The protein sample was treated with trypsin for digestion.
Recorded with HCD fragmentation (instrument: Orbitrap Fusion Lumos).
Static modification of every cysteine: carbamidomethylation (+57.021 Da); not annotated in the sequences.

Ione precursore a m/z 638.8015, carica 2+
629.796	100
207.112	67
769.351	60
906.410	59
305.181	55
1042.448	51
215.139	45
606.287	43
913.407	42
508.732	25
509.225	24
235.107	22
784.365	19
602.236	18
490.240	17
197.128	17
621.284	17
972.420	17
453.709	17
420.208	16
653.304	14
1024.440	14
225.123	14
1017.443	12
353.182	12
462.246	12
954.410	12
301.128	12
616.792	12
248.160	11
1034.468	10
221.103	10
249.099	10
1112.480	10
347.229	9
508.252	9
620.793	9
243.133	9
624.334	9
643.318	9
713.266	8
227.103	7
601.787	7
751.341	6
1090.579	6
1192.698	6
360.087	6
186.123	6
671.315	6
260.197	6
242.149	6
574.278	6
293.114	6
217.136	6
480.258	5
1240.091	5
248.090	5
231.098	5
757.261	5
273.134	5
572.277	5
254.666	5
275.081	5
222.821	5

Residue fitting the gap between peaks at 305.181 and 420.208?
That is a gap of 115.027, so it matches aspartate (D) (residue mass 115.027).

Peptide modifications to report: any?
None to report.

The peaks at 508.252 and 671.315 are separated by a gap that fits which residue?
The two peaks differ by 163.063; this matches tyrosine (Y), residue mass 163.063.

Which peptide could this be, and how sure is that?
ELQHYWDGTK
Chance of being right: 99%

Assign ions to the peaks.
{"215.139": "a2", "225.123": "b2-H2O", "242.149": "internal LQ", "243.133": "b2", "248.160": "y2", "273.134": "internal HY-CO", "301.128": "internal HY", "305.181": "y3", "353.182": "b3-H2O", "420.208": "y4", "453.709": "y7++", "480.258": "a4", "490.240": "b4-H2O", "508.252": "b4", "508.732": "y8-H2O++", "509.225": "y8-NH3++", "574.278": "y9++", "602.236": "internal HYWD", "606.287": "y5", "629.796": "precursor-H2O++", "643.318": "a5", "653.304": "b5-H2O", "671.315": "b5", "751.341": "y6-H2O", "769.351": "y6", "906.410": "y7", "954.410": "b7-H2O", "972.420": "b7", "1017.443": "y8-NH3", "1034.468": "y8", "1112.480": "b9-H2O"}
Likely interfering peptide: AYEECNYSLK [z=2] - b2 235.107, y2 260.197, y3 347.229, y5 624.334, y6 784.365, y7 913.407, y8 1042.448